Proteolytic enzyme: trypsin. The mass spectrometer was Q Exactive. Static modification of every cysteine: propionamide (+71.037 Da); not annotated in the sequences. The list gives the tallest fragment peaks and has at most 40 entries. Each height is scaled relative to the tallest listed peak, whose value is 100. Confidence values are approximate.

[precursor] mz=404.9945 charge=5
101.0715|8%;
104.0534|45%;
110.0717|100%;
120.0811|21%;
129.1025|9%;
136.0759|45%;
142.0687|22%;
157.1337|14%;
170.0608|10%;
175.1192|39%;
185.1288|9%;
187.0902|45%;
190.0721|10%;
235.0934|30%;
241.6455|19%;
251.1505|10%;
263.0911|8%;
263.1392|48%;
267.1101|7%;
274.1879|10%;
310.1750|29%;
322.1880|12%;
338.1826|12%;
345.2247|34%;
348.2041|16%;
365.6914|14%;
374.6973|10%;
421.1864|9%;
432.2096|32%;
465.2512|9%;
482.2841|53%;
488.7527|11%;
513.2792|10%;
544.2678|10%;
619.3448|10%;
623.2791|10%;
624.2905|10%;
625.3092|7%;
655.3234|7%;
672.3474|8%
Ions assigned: 110.0717 = Imm-H, 482.2841 = y4, 136.0759 = Imm-Y, 104.0534 = Imm-M, 175.1192 = y1, 345.2247 = y3, 432.2096 = y7^2, 235.0934 = a2, 310.1750 = y5^2, 241.6455 = y4^2, 348.2041 = int. PLH, 365.6914 = y6-H2O^2, 488.7527 = y8^2, 274.1879 = y2, 544.2678 = y9-NH3^2, 251.1505 = int. LH, 619.3448 = y5, 374.6973 = y6^2, 263.0911 = b2, 101.0715 = Imm-Q, 267.1101 = int. EH, 655.3234 = int. PLHYGS
Best match: MMPLHYGSQIDEHHAVR (0.50); else MMPLHYGSQLDEHHAVR (0.50)
The I/L forms fit the peaks equally well.
Precursor neutral mass: 2019.936 Da